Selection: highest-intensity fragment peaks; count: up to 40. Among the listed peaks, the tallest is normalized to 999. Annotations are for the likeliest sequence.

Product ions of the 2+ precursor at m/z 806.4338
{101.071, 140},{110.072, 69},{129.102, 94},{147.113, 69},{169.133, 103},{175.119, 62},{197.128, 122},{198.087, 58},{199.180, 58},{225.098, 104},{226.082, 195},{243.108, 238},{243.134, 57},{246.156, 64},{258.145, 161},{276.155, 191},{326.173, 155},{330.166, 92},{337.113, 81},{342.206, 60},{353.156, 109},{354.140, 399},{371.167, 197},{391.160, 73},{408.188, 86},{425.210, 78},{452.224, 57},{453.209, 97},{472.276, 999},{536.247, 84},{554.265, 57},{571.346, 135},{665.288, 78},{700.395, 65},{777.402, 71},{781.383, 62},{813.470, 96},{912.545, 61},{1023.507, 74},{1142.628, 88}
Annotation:
ion	m/z
y1	147.113
y2	276.155
y4	472.276
y5	571.346
y7	813.470
y8	912.545
y10	1142.628
b2	243.108
b3	371.167
y1-H2O	129.102
y2-H2O	258.145
b2-H2O	225.098
b2-NH3	226.082
b3-H2O	353.156
b3-NH3	354.140
b4-H2O	452.224
b4-NH3	453.209
b7-H2O	781.383
b9-H2O	1023.507
a1	101.071
int. VP-CO	169.133
int. VP	197.128
int. IE	243.134
int. EVP	326.173
int. VTE	330.166
Candidate: QNQVTEVIEVPVEK
How sure: 99%
Elemental formula: C70H118N18O25; Cleavages seen: 9 of 13; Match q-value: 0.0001; Organism: Neurospora crassa; Observed mass: 1610.853 Da; Residues the ladder does not order: Q1-N2, T5-E6, I8-E9, P11-V12

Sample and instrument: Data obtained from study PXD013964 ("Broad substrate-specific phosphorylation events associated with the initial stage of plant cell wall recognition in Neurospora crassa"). The sample analysed here came from Neurospora crassa. Sample details: strain: FGSC 2489; genotype: wild type; medium: Vogel's salts, pre-grown on 2% sucrose; treatment: glucomannodextrins; dose: 2 mM; time: 2 minute. Digestion of the proteins employed trypsin. What were the spectra measured on? Q Exactive.